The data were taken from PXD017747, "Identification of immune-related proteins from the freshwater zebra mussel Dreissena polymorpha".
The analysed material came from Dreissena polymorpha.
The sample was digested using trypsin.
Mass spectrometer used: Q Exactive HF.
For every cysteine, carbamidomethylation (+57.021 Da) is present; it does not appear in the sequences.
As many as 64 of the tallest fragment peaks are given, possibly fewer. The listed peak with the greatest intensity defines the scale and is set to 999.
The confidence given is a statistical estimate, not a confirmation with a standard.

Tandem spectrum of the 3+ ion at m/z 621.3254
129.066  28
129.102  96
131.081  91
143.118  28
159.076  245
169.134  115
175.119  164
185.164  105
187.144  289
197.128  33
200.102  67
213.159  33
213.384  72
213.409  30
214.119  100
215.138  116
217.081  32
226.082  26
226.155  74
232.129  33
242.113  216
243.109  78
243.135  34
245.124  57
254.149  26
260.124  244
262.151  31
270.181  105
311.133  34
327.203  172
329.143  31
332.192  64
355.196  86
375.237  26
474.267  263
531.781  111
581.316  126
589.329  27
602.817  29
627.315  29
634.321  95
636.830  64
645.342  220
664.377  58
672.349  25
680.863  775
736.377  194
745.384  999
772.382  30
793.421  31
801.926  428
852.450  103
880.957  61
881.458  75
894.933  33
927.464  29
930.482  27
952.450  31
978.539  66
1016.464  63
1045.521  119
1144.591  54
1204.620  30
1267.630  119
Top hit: TGTIEAQVDTTRDVISR [very strong, 99%]
Explained intensity: 77%; Backbone bonds with an ion: 13 of 16; Precursor neutral mass: 1860.954 Da; Order not fixed by the main ion series: T10-R12, D13-V14
Ions assigned: 175.119 is y1, 262.151 is y2, 375.237 is y3, 589.329 is y5, 474.267 is y8²⁺, 531.781 is y9²⁺, 581.316 is y10²⁺, 645.342 is y11²⁺, 680.863 is y12²⁺, 745.384 is y13²⁺, 801.926 is y14²⁺, 852.450 is y15²⁺, 880.957 is y16²⁺, 159.076 is b2, 260.124 is b3, 245.124 is y2-NH3, 1045.521 is y9-NH3, 1144.591 is y10-NH3, 636.830 is y11-NH3²⁺, 672.349 is y12-NH3²⁺, 736.377 is y13-H2O²⁺, 242.113 is b3-H2O, 355.196 is b4-H2O, 131.081 is a2, 232.129 is a3, 185.164 is int VI-CO, 187.144 is int TI-CO, 197.128 is int TI-H2O, 200.102 is int AQ, 213.159 is int VI, 215.138 is int TI, 217.081 is int DT, 243.135 is int IE, 311.133 is int EAQ-H2O, 329.143 is int EAQ, 881.458 is y16²⁺ isotope